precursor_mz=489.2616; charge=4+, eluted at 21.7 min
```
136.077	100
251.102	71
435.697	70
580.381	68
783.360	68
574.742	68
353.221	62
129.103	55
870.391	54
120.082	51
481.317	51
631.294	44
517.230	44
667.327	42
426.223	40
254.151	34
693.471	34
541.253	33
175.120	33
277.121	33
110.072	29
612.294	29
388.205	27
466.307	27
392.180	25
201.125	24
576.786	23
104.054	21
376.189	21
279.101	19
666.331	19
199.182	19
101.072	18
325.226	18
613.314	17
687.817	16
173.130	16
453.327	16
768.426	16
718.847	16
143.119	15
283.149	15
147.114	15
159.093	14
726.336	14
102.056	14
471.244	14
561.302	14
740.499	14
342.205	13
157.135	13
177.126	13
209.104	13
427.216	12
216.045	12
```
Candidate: KVPGVVLLDYSGNADHNR - firm, 99%
Modifications: none
Precursor mass error: +5.4 ppm
Matched intensity: 64%
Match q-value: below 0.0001
Protein: glutamate formimidoyltransferase (DEACI_0871, A0A8S0W6X4)
Protein positions: 53-70
Measured neutral mass: 1953.017 Da
Residues the ladder does not order: K1-P3, G4-V5, H16-N17
Peaks accounted for: {"immonium H": 110.072, "immonium Y": 136.077, "y1": 175.120, "internal YS": 251.102, "internal VPG": 254.151, "internal DY": 279.101, "b3": 325.226, "internal LLD": 342.205, "internal VPGV": 353.221, "y7²⁺": 392.180, "y3": 426.223, "y8²⁺": 435.697, "internal PGVVL": 466.307, "b5": 481.317, "y9²⁺": 517.230, "y4": 541.253, "y10²⁺": 574.742, "b6": 580.381, "y5": 612.294, "y11²⁺": 631.294, "y12²⁺": 687.817, "b7": 693.471, "y6": 726.336, "y7": 783.360, "y8": 870.391}

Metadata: Sample species: Acididesulfobacillus acetoxydans. The protease used was trypsin. Peptides were fragmented with HCD and the spectra were recorded on Orbitrap Exploris 480.